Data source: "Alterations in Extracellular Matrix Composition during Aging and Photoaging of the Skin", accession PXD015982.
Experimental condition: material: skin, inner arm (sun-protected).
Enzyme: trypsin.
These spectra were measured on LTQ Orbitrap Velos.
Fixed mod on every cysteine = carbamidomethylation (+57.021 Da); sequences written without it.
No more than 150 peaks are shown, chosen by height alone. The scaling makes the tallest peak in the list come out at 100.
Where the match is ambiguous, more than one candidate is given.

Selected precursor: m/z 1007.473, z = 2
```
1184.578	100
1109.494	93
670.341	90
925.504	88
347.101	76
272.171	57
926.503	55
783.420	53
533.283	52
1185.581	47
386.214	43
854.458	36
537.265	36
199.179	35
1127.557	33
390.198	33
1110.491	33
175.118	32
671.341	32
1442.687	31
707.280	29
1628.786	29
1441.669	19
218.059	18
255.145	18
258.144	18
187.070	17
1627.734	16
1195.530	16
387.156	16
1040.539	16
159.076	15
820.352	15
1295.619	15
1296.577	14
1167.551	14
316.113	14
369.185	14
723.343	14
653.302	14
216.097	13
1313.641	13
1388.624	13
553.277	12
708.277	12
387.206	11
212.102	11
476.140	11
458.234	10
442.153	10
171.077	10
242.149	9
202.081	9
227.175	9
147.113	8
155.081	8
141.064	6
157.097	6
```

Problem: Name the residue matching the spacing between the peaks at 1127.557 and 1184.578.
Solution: A gap of 57.021 fits glycine (G), residue mass 57.021.

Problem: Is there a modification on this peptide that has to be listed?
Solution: No modification to report.

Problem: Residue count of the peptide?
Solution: A total of 18 residues.

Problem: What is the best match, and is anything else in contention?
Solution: LLCGEEQGSDAALHFNPR - 99%

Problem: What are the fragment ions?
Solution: internal GE-CO at 159.076; y1+ at 175.118; internal GE at 187.070; a2+ at 199.179; internal NP at 212.102; internal CG at 218.059; b2+ at 227.175; y2-NH3+ at 255.145; y2+ at 272.171; internal GEE at 316.113; internal CGE at 347.101; y3-NH3+ at 369.185; y3+ at 386.214; b3+ at 387.206; internal CGEE at 476.140; y4+ at 533.283; y5-NH3+ at 653.302; y5+ at 670.341; y5+ iso1 at 671.341; y6+ at 783.420; y7+ at 854.458; y8+ at 925.504; y8+ iso1 at 926.503; y9+ at 1040.539; y10+ at 1127.557; y11-NH3+ at 1167.551; y11+ at 1184.578; y11+ iso1 at 1185.581; y12-NH3+ at 1295.619; y13+ at 1441.669; y15+ at 1627.734

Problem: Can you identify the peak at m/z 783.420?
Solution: The ion y6+ accounts for m/z 783.420: the last 6 residues (LHFNPR), charge 1+.